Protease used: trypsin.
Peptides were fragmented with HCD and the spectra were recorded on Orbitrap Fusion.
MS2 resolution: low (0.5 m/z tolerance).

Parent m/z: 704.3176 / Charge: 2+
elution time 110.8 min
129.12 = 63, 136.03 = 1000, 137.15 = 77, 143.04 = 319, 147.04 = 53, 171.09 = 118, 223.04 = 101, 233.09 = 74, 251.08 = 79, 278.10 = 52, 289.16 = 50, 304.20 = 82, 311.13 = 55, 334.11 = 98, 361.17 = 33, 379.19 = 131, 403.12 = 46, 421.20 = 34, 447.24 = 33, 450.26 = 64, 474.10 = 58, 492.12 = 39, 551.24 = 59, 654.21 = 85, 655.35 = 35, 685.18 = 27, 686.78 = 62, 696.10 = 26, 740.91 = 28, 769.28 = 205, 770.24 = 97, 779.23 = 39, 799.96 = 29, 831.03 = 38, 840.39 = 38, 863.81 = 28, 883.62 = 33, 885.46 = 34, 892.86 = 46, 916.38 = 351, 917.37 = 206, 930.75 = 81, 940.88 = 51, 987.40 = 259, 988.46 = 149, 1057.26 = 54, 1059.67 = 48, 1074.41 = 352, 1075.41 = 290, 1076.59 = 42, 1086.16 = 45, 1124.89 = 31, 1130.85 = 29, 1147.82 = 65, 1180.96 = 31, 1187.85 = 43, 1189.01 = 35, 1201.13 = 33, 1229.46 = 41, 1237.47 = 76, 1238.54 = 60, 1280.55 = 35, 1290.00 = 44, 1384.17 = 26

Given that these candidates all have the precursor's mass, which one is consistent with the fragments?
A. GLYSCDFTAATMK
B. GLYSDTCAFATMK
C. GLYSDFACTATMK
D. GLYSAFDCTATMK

D = GLYSAFDCTATMK. b and y ions matched in the spectrum: 12 for A, 11 for B, 13 for C and 16 for D.

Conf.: 0.99
Interpreted peaks: 129.12 y1-18 | 136.03 Y immonium | 143.04 a2 | 147.04 y1 | 171.09 b2 | 278.10 y2 | 334.11 b3 | 361.17 y3-18 | 379.19 y3 | 403.12 b4-18 | 421.20 b4 | 450.26 y4 | 474.10 b5-18 | 492.12 b5 | 551.24 y5 | 654.21 y6 | 655.35 y6 M+1 | 769.28 y7 | 770.24 y7 M+1 | 916.38 y8 | 917.37 y8 M+1 | 987.40 y9 | 988.46 y9 M+1 | 1074.41 y10 | 1075.41 y10 M+1 | 1237.47 y11 | 1238.54 y11 M+1